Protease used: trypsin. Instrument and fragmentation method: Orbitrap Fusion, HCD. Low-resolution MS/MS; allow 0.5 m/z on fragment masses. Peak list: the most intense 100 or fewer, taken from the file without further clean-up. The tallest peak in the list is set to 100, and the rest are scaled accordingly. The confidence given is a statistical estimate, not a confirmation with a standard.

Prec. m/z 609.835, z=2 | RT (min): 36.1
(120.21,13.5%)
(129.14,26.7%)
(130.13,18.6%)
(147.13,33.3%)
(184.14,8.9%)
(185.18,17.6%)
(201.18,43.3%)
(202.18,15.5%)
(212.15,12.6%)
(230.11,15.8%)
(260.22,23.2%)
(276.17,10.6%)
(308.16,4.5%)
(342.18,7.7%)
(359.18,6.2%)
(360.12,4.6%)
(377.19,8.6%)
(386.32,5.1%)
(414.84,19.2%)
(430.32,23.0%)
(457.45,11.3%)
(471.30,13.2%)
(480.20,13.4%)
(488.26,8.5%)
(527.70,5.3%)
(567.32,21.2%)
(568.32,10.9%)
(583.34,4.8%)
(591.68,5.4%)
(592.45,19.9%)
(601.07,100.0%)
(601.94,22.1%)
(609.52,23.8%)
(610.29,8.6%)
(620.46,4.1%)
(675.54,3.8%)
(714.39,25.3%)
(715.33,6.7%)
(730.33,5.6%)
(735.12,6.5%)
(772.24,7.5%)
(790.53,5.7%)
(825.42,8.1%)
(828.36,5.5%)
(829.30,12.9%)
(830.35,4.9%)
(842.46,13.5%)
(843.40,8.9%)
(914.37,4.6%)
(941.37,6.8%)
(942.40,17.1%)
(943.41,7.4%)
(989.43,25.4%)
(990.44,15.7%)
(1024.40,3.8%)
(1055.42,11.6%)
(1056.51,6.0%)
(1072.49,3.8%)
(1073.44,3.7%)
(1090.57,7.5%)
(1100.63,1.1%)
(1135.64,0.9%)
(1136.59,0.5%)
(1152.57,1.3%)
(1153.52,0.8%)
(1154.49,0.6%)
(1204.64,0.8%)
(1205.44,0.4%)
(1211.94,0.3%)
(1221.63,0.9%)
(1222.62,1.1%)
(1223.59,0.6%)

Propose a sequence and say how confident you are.
- QTFQFHGILK	very high, 99%

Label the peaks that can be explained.
120.21 Imm-F, 129.14 y1-H2O+, 147.13 y1+, 212.15 b2-H2O+, 230.11 b2+, 260.22 y2+, 359.18 b3-H2O+, 377.19 b3+, 430.32 y4+, 480.20 b8++, 488.26 b4-NH3+, 567.32 y5+, 601.07 p-H2O++, 714.39 y6+, 715.33 y6+ isotope, 772.24 b6-NH3+, 825.42 y7-NH3+, 828.36 b7-H2O+, 829.30 b7-NH3+, 830.35 b7-NH3+ isotope, 842.46 y7+, 843.40 y7+ isotope, 941.37 b8-H2O+, 942.40 b8-NH3+, 943.41 b8-NH3+ isotope, 989.43 y8+, 990.44 y8+ isotope, 1055.42 b9-NH3+, 1056.51 b9-NH3+ isotope, 1090.57 y9+